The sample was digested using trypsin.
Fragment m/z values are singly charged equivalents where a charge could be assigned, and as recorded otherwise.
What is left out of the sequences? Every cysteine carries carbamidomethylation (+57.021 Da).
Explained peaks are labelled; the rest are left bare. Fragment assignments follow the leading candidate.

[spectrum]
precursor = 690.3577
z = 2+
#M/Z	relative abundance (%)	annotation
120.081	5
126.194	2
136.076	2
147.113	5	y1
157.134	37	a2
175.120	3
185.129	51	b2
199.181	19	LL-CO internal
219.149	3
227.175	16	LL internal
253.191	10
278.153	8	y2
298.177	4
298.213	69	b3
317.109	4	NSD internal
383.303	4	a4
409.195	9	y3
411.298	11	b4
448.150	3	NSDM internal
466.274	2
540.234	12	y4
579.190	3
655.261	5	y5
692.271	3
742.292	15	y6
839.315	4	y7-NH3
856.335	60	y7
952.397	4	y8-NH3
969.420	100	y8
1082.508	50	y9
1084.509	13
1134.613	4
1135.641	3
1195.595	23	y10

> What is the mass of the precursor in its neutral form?
Taking the proton mass 1.00728 off the m/z and then multiplying by 2 gives 1378.701 Da.

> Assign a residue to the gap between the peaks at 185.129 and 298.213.
The gap comes to 113.084. The residue that fits is leucine or isoleucine (L/I), residue mass 113.084.

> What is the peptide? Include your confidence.
ALLLLNSDMMMK - 99%